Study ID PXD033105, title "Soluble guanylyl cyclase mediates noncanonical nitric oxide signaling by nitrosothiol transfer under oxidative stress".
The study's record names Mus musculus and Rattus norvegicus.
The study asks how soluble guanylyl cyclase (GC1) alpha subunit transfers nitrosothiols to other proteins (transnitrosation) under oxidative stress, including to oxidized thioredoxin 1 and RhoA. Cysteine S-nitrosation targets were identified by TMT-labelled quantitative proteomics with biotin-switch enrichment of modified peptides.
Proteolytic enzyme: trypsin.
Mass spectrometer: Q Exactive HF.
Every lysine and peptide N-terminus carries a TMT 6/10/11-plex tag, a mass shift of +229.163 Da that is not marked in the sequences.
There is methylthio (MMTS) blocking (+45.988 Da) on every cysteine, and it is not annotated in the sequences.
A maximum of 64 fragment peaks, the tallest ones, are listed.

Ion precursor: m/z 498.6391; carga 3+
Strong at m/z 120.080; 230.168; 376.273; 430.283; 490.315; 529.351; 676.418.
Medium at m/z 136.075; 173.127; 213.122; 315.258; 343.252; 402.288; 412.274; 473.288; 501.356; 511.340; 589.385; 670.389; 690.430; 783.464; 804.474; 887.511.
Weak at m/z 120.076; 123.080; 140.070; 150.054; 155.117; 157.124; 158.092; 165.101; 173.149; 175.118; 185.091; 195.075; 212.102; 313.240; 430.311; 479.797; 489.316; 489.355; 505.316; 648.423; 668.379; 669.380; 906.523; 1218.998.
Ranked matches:
1. LSVFQTVNK	firm, 99%
PTMs: only the fixed ones | Elemental formula: C63[13C]8H118N14[15N]2O18 | Precursor error: -4.3 ppm | Neutral mass: 1492.895 Da | Order not shown by the fragments: none
Assignments: immonium F 120.08; cleaved tag 230.17; a1 315.26; b1 343.25; y1 376.27; a2 402.29; b2-H2O 412.27; b2 430.28; y2-NH3 473.29; y2 490.32; a3 501.36; b3-H2O 511.34; b3 529.35; y3 589.39; a4 648.42; b4 676.42; y4 690.43; b5 804.47; b6-H2O 887.51